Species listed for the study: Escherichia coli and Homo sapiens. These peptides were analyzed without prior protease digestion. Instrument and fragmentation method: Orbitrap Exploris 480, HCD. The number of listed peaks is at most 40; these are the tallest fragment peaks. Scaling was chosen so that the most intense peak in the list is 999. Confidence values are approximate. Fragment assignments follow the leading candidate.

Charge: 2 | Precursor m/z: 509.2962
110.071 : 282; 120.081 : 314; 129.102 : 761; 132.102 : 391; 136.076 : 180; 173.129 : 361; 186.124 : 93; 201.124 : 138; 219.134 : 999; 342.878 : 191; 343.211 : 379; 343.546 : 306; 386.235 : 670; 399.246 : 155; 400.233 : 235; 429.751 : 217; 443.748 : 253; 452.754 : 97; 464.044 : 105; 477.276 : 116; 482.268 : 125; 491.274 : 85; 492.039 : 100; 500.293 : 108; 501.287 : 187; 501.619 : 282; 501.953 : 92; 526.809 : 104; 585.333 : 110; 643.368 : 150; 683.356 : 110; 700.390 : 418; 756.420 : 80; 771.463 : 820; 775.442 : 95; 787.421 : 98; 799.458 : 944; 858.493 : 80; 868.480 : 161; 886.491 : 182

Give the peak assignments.
132.102 y1 +L, 219.134 y2 +S, 775.442 y7, 399.246 b4, 643.368 b6 +PF, 700.390 b7 +G, 799.458 b8 +V, 400.233 b8^2, 886.491 b9 +S, 443.748 b9^2, 201.124 y2-18, 683.356 b7-17, 868.480 b9-18, 771.463 a8, 858.493 a9, 500.293 precursor-18^2, 186.124 int GK, 120.081 Imm-F

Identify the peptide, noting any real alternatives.
GGKRPFGVSL - 99%

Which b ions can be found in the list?
b4, b6, b7, b8 and b9.

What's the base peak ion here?
m/z 219.134 is identified as y2, representing the last 2 residues (SL), charge 1+.

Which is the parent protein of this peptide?
Proteasome subunit alpha type-4 (PSMA4, P25789, Homo sapiens), residues 125 to 134.